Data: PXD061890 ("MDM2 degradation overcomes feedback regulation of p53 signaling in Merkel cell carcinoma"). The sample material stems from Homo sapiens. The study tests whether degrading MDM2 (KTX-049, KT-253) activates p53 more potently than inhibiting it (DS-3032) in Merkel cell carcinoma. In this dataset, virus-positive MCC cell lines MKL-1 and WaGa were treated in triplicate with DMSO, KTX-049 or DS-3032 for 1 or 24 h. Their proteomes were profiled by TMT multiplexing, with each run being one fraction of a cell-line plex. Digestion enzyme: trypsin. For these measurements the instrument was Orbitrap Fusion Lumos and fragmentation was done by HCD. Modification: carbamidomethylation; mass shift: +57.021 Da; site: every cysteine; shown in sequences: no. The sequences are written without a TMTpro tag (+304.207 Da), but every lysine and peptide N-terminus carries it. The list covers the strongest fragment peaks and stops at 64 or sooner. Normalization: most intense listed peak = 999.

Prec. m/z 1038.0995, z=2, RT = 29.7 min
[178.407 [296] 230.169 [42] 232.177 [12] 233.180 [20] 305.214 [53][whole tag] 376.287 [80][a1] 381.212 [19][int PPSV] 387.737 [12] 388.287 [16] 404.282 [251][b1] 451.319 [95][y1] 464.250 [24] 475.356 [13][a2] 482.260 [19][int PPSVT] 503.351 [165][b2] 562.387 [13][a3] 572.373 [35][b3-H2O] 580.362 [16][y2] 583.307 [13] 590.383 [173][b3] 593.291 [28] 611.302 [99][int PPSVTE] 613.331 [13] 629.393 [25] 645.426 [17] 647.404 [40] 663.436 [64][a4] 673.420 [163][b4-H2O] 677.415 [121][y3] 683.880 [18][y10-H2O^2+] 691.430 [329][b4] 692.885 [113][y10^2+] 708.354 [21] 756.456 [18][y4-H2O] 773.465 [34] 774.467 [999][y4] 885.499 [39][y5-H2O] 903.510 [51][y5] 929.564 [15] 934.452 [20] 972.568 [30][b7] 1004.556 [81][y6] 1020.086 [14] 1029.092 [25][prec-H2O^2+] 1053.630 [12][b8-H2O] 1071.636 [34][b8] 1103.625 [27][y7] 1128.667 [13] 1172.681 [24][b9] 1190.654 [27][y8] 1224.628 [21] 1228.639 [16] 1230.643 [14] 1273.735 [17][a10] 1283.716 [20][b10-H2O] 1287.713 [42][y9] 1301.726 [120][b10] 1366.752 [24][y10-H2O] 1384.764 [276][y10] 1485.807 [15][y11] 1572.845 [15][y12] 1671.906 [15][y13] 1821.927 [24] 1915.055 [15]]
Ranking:
  VVSTPPSVTEPPEK	99%
Protein match: A-kinase anchor protein 1, mitochondrial (AKAP1, Q92667); Residues whose order the peaks leave open: none